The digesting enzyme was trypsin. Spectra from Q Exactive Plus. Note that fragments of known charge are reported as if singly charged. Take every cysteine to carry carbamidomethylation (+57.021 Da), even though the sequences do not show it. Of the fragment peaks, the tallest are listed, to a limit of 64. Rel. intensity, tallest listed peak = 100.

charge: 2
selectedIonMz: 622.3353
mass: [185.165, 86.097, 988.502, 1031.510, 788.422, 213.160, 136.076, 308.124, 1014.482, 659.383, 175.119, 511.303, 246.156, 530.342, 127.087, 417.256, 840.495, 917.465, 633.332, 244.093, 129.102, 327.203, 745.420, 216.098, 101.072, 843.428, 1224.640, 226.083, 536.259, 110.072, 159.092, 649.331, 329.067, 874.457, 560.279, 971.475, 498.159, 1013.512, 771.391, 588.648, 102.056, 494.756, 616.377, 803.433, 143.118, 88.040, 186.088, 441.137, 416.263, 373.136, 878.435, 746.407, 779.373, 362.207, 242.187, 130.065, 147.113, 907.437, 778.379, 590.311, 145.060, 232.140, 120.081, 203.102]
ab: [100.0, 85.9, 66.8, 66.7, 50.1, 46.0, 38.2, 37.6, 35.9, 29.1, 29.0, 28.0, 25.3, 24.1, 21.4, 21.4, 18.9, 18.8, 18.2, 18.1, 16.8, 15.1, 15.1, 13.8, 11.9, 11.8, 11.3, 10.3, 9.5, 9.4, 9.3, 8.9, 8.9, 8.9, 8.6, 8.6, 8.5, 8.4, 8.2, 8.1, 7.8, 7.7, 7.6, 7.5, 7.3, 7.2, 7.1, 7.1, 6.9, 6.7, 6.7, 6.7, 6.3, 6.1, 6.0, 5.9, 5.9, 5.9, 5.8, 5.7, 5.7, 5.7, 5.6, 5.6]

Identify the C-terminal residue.
Arginine, R.

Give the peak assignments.
m/z 86.097: imm L/I
m/z 102.056: imm E
m/z 175.119: y1
m/z 185.165: a2
m/z 213.160: b2
m/z 216.098: int(NE-CO)
m/z 226.083: int(NE-H2O)
m/z 244.093: int(NE)
m/z 246.156: y2
m/z 327.203: b3
m/z 373.136: int(NEE)
m/z 417.256: y3
m/z 530.342: y4
m/z 659.383: y5
m/z 788.422: y6
m/z 917.465: y7
m/z 1014.482: y8-NH3
m/z 1031.510: y8

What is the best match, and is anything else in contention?
LVNEEELK(+43.01)AR
Est. probability: 90%

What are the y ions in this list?
y1, y2, y3, y4, y5, y6, y7 and y8.